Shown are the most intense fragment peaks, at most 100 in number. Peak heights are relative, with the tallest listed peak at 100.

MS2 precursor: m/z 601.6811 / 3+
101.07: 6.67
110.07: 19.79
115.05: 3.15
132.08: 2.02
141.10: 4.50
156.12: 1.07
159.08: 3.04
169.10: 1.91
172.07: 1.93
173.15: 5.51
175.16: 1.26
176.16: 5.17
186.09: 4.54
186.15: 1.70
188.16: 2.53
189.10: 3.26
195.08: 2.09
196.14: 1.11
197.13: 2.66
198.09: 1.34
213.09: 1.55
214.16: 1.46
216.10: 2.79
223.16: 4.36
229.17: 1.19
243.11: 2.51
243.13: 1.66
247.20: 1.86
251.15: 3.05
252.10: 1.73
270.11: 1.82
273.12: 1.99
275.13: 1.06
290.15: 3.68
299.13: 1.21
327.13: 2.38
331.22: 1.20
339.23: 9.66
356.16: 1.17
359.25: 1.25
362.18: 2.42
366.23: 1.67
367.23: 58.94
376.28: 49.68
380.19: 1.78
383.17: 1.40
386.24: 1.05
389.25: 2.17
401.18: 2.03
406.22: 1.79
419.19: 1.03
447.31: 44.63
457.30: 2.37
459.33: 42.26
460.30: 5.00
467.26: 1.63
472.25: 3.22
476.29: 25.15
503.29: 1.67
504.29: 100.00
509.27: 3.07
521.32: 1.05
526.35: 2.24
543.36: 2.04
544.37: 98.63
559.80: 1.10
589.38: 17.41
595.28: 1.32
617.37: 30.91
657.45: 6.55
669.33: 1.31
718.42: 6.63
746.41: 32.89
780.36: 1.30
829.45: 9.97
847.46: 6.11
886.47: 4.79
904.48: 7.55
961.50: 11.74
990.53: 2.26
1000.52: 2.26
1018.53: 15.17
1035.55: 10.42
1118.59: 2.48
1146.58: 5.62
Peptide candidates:
1) [TMT6plex]-HHIETGGGQLPAK[TMT6plex], 99%
Modifications: a TMT 6/10/11-plex tag on the N-terminus and a TMT 6/10/11-plex tag on K13
Formula: C74[13C]8H133N21[15N]2O22
Theoretical neutral mass: 1802.0205 Da
Intensity explained: 82%
Backbone bonds with an ion: 12 of 12
Peaks accounted for: 504.29 b2; 544.37 y3; 367.23 b1; 376.28 y1; 447.31 y2; 746.41 b4; 617.37 b3; 476.29 a2; 110.07 Imm-H; 589.38 a3; 1018.53 b8; 961.50 b7; 829.45 b5-18; 339.23 a1; 904.48 b6; 101.07 Imm-Q; 718.42 a4; 657.45 y4; 847.46 b5; 1146.58 b9; 886.47 b6-18; 186.09 GQ internal; 141.10 PA-28 internal; 223.16 HI-28 internal; 472.25 b7-18^2; 115.05 GG internal; 251.15 HI internal; 159.08 TG internal; 216.10 TGG internal; 243.11 GGQ internal; 1118.59 a9; 362.18 HIE-18 internal; 1000.52 b8-18; 990.53 a8; 526.35 y3-18; 273.12 TGGG internal; 172.07 GGG internal; 169.10 PA internal; 380.19 HIE internal; 243.13 IE internal; 198.09 TGG-18 internal; 359.25 y1-17

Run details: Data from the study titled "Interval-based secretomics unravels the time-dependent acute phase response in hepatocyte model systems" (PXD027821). The sample under study is from Homo sapiens. Experimental condition: material: secretome (cell culture supernatant). Proteolysis was carried out with trypsin. The data come from Q Exactive.